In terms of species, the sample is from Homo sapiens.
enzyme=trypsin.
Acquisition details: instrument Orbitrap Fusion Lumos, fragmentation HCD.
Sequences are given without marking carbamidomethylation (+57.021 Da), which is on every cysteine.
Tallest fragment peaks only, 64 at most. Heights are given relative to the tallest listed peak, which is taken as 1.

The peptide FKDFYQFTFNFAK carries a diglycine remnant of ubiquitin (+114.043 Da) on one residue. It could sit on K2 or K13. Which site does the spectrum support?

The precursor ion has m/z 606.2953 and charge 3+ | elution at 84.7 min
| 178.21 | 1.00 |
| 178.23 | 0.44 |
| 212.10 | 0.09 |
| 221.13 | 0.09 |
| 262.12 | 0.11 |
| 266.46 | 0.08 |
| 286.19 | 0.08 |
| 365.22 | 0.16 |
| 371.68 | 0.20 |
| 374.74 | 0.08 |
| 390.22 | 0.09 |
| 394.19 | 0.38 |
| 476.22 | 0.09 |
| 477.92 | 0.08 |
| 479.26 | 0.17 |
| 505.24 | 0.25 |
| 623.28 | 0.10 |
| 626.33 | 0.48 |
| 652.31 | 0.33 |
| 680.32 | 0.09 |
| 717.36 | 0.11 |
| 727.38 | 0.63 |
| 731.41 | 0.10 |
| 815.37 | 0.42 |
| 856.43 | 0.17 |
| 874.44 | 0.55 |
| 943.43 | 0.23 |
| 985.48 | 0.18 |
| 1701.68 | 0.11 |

With the modification at K2, the peptide reads FK(gg)DFYQFTFNFAK. Evidence: y5 at 626.33, y6 at 727.38 and y7 at 874.44. Fits K2. Does not fit K13.

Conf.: 99%
What each peak is: 365.22 y3 | 479.26 y4 | 626.33 y5 | 727.38 y6 | 874.44 y7 | 390.22 b2 | 505.24 b3 | 652.31 b4 | 815.37 b5 | 943.43 b6 | 856.43 y7-H2O | 985.48 y8-NH3